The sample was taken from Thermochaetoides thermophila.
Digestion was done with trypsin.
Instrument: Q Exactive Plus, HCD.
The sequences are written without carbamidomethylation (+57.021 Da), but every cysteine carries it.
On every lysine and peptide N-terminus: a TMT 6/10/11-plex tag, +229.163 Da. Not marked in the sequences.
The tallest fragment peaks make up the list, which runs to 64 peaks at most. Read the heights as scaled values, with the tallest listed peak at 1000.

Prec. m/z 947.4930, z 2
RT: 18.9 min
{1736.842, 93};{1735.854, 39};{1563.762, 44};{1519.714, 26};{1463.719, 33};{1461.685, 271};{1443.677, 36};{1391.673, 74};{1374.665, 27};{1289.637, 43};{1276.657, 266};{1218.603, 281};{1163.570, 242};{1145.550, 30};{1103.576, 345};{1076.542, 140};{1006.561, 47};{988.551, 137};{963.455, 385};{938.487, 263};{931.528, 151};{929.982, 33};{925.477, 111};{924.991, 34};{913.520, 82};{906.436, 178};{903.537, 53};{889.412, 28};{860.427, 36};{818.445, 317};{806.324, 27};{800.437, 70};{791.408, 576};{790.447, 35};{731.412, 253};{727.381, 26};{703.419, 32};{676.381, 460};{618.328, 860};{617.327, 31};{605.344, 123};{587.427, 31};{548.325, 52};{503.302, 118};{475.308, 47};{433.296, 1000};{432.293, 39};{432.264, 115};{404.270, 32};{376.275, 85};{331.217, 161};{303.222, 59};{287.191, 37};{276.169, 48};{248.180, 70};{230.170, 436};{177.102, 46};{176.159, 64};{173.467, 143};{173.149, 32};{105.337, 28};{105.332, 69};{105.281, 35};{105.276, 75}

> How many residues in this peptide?
Peptide length = 15 residues.

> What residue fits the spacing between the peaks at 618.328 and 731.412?
The gap comes to 113.084. The residue that fits is leucine or isoleucine (L/I), residue mass 113.084.

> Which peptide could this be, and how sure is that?
TTADLSLGN(deam)DAGDGK
Conf.: very strong, 99%

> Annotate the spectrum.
{"y2": 433.296, "b4": 618.328, "y6": 791.408, "y5": 676.381, "intact tag": 230.170, "y8": 963.455, "b9": 1103.576, "b6": 818.445, "b10": 1218.603, "b13": 1461.685, "y11": 1276.657, "prec-H2O^2": 938.487, "b5": 731.412, "y10": 1163.570, "y7": 906.436, "b1": 331.217, "b7": 931.528, "y9": 1076.542, "b8": 988.551, "y4": 605.344, "b3": 503.302, "b2": 432.264, "y1": 376.275, "b7-H2O": 913.520, "y12": 1391.673, "b6-H2O": 800.437, "a1": 303.222, "a7": 903.537, "y3": 548.325, "a3": 475.308, "y14": 1563.762, "b11": 1289.637, "b13-H2O": 1443.677, "a6": 790.447, "a5": 703.419, "a2": 404.270, "y7-NH3": 889.412, "y12-NH3": 1374.665}